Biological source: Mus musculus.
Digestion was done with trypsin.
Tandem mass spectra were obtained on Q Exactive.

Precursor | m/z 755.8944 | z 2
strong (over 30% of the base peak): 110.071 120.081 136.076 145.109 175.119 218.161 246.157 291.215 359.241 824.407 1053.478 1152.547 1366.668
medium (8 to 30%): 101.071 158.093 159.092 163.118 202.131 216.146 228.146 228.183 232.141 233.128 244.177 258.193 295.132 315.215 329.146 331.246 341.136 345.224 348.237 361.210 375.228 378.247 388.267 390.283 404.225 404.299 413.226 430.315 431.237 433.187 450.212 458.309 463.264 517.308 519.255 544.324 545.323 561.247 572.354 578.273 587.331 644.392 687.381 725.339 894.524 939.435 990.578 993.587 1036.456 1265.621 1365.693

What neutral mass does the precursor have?
1509.774 Da. Working: subtract the proton mass 1.00728 from the m/z, then multiply by 2.

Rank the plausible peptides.
(itraq4)-TIVNDVFQGSMR [secure]

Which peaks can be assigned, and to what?
175.119 [y1]; 450.212 [y4]; 578.273 [y5]; 725.339 [y6]; 824.407 [y7]; 939.435 [y8]; 1053.478 [y9]; 1152.547 [y10]; 1265.621 [y11]; 246.157 [b1]; 359.241 [b2]; 458.309 [b3]; 572.354 [b4]; 687.381 [b5]; 158.093 [y1-NH3]; 433.187 [y4-NH3]; 561.247 [y5-NH3]; 1036.456 [y9-NH3]; 218.161 [a1]; 331.246 [a2]; 430.315 [a3]; 329.146 [internal-VND]; 101.071 [immonium Q]; 120.081 [immonium F]; 145.109 [whole tag]

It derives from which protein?
Ubiquitin carboxyl-terminal hydrolase 39 (Usp39, Q3TIX9), residues 342 to 353.

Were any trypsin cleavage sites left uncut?
No, none.